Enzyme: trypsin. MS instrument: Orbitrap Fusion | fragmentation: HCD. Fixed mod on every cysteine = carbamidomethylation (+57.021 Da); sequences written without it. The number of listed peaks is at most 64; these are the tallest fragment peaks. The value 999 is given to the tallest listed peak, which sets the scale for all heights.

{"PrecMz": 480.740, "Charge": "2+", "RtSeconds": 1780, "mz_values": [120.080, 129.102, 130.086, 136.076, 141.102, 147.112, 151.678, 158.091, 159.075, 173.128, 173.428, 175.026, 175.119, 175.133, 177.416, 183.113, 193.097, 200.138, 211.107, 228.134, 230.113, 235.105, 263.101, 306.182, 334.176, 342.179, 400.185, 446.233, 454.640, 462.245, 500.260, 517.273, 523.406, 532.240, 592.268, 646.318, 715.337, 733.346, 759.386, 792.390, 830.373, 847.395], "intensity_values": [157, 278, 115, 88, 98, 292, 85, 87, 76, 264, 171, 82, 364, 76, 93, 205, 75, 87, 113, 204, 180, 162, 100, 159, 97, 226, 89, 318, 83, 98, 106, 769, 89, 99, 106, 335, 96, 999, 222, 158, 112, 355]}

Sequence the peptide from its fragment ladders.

Precursor neutral mass is 959.465 Da (m/z 480.740, charge state 2+).

y ions in order from the C-terminus, measured from water plus a proton (19.018):
y1 175.119: +156.101 = R
y? 446.233: +271.114 = perhaps D + R (order unknown)
y? 517.273: +71.040 = A
y? 646.318: +129.045 = E
y? 733.346: +87.028 = S
y? 847.395: +114.049 = N
Intact peptide (MH+) less the final y ion: 113.08 = L/I

What the steps support is LNSEA[271.114 Da]R; they leave the rest open. Any L could be I.

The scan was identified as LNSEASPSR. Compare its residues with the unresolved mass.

271.114 Da is SPS, whose residues add up to 271.117.
Peptide mass: 959.467 Da (calculated).

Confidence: 0.99
Annotated peaks: [(158.091, "y1-NH3"), (159.075, "int. AS"), (175.119, "y1"), (200.138, "a2"), (211.107, "b2-NH3"), (228.134, "b2"), (342.179, "y3-NH3"), (446.233, "y4"), (517.273, "y5"), (646.318, "y6"), (715.337, "y7-H2O"), (733.346, "y7"), (830.373, "y8-NH3"), (847.395, "y8")]